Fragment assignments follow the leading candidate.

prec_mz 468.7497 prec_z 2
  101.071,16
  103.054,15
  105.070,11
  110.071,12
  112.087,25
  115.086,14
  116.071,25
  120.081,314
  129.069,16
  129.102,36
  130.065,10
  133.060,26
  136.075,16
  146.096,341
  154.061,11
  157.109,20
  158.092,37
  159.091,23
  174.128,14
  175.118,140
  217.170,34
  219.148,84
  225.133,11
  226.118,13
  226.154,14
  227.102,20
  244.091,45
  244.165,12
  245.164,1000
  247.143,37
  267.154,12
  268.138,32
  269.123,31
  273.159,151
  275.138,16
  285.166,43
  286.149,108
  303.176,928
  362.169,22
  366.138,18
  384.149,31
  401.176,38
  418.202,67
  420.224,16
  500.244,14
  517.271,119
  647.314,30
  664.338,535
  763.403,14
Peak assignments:
m/z 101.071: immonium Q
m/z 112.087: immonium R-NH3
m/z 120.081: immonium F
m/z 146.096: a_1
m/z 157.109: y_1-H2O
m/z 158.092: y_1-NH3
m/z 175.118: y_1
m/z 219.148: VF-CO internal
m/z 244.091: DQ internal
m/z 245.164: a_2
m/z 247.143: VF internal
m/z 273.159: b_2
m/z 285.166: y_2-H2O
m/z 286.149: y_2-NH3
m/z 303.176: y_2
m/z 362.169: FVD internal
m/z 401.176: y_3-NH3
m/z 418.202: y_3
m/z 420.224: b_3
m/z 500.244: y_4-NH3
m/z 517.271: y_4
m/z 647.314: y_5-NH3
m/z 664.338: y_5
m/z 763.403: y_6
Leading candidate: [+26.0157]-FVFVDQR
Estimated probability: 90%
Modifications: an acetaldehyde adduct on the N-terminus
Calculated mass: 935.4865 Da
Explained intensity: 90%
Backbone bonds with an ion: 6 of 6
Source protein: Basic helix-loop-helix ARNT-like protein 1 (BMAL1, O00327)
Protein's organism: Homo sapiens
Observed mass: 935.485 Da
Stretches of unproven order: none

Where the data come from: Derived from Homo sapiens. The proteins underwent trypsin digestion. The instrument in this experiment was Q Exactive; ions were fragmented by HCD.